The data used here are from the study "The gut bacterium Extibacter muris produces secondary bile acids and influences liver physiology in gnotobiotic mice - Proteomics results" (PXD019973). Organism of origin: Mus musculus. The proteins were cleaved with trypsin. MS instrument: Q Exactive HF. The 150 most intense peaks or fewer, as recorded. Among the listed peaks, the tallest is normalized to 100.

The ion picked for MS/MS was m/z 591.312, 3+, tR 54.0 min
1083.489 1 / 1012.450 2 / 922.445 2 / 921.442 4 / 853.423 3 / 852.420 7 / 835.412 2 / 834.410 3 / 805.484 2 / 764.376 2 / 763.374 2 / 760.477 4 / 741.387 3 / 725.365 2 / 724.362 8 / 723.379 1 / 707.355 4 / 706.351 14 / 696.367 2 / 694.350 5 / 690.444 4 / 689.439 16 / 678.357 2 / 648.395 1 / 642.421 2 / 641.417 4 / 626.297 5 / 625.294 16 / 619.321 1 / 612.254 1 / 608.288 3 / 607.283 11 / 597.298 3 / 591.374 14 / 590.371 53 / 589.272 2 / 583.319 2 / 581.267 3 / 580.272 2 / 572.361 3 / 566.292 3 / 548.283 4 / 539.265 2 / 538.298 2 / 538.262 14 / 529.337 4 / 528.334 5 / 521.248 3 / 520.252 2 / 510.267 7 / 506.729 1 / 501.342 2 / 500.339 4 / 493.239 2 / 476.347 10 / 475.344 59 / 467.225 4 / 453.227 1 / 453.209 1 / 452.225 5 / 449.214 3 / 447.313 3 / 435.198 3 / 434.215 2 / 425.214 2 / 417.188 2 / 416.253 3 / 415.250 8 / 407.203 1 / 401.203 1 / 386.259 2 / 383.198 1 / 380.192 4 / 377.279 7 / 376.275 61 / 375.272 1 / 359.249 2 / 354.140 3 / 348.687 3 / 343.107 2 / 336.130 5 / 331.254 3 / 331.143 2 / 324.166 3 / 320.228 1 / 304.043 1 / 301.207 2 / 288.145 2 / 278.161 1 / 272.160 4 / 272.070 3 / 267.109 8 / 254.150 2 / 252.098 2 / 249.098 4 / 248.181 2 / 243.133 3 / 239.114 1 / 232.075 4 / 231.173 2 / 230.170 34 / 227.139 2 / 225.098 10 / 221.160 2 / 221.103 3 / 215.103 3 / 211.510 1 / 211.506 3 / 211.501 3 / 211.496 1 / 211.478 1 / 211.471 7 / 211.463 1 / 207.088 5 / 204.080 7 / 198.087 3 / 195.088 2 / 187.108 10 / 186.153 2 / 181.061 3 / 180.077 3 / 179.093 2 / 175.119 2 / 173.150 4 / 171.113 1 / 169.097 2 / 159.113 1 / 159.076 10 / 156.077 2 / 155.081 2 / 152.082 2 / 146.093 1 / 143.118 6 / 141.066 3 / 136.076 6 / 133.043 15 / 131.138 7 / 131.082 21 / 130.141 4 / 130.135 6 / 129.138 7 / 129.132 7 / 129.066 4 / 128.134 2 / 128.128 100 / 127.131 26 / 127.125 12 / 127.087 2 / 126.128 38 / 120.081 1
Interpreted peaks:
376.275,y1
475.344,y2
689.439,y4
760.477,y5
159.076,b2
272.160,b3
401.203,b4
538.262,b5
625.294,b6
724.362,b7
852.420,b8
1012.450,b9
506.729,b9 2+
1083.489,b10
359.249,y1-NH3
572.361,y3-H2O
141.066,b2-H2O
254.150,b3-H2O
520.252,b5-H2O
607.283,b6-H2O
706.351,b7-H2O
834.410,b8-H2O
510.267,a5
597.298,a6
696.367,a7
143.118,int AV-CO
159.113,int SV-CO
169.097,int SV-H2O
171.113,int AV
187.108,int SV
204.080,int C[Carbamidomethyl]A-CO
207.088,int HS-H2O
215.103,int VD
225.098,int HS
232.075,int C[Carbamidomethyl]A
239.114,int EH-CO
243.133,int LE
249.098,int EH-H2O
267.109,int EH
324.166,int HSV
331.143,int C[Carbamidomethyl]AV
336.130,int EHS-H2O
354.140,int EHS
380.192,int LEH
452.225,int HSVQ
453.209,int EHSV
467.225,int LEHS
133.043,C(cam) immonium
230.170,cleaved tag
126.128,tag reporter
127.125,tag reporter
127.131,tag reporter
128.128,tag reporter
128.134,tag reporter
129.132,tag reporter
129.138,tag reporter
130.135,tag reporter
130.141,tag reporter
131.138,tag reporter
231.173,cleaved tag isotope
377.279,y1 isotope
453.227,int HSVQ isotope
476.347,y2 isotope
539.265,b5 isotope
608.288,b6-H2O isotope
626.297,b6 isotope
690.444,y4 isotope
707.355,b7-H2O isotope
725.365,b7 isotope
835.412,b8-H2O isotope
853.423,b8 isotope
Proposed sequence: SALEHSVQC[Carbamidomethyl]AVDVK[TMT6plex] [99%]
Modifications: carbamidomethylation on C9 and a TMT 6/10/11-plex tag on K14; Theoretical neutral mass: 1770.9137 Da; Backbone bonds with an ion: 11 of 13; Protein match: Catalase (Cat, P24270); Precursor neutral mass: 1770.914 Da